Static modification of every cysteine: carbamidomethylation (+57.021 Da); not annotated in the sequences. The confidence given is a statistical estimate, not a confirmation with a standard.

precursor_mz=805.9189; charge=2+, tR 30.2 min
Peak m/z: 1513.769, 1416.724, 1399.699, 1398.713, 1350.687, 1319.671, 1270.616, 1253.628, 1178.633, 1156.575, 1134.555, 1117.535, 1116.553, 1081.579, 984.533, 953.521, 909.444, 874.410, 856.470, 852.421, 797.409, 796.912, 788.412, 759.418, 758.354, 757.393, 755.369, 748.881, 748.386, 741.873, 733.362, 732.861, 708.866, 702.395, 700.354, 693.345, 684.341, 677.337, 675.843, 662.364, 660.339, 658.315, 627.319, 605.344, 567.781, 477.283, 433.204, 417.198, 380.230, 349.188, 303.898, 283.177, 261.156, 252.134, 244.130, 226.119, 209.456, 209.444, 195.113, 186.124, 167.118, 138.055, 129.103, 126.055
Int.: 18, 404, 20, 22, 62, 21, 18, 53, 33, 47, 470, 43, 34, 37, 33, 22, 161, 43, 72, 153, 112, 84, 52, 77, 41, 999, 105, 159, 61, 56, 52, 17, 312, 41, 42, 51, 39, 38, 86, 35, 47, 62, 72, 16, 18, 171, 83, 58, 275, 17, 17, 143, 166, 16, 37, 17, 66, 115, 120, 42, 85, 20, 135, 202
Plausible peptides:
1. PPPGKPQGPPPQGDNK (confidence 99%)
Molecular formula: C71H111N21O22
Monoisotopic mass: 1609.8213 Da
Error: +1.2 ppm
Intensity explained: 82%
Bonds covered: 12 of 15
Species: Homo sapiens
Order not fixed by the main ion series: P6-Q7, P11-Q12, G13-D14
Identified fragments: 757.393: y15^2, 1134.555: y11, 1416.724: y14, 708.866: y14^2, 380.230: internal PPGK, 477.283: b5, 261.156: y2, 909.444: y9, 748.881: y15-17^2, 852.421: y8, 283.177: internal PGK, 129.103: y1-18, 195.113: b2, 797.409: parent-17^2, 755.369: y7, 675.843: b14^2, 167.118: a2, 796.912: parent-18^2, 433.204: y4, 759.418: b8, 856.470: b9, 1350.687: b14, 658.315: y6, 748.386: y15-18^2, 660.339: y13^2, 1117.535: y11-17, 186.124: internal GK, 700.354: y14-17^2, 702.395: b7, 244.130: y2-17, 1116.553: y11-18, 1178.633: b12, 953.521: b10, 1398.713: y14-18, 1319.671: y13, 1399.699: y14-17, 1513.769: y15, 567.781: y11^2, 349.188: b4, 732.861: b15^2, 226.119: internal PQ, 605.344: internal PPGKPQ, 252.134: internal PPG

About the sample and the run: The sample material stems from Homo sapiens. The sample: material: stimulated saliva; extract: LysC and trypsin digest; method: nano-LC C18 reversed phase, Q Exactive HF, top12 DDA HCD. The data were collected using HCD fragmentation.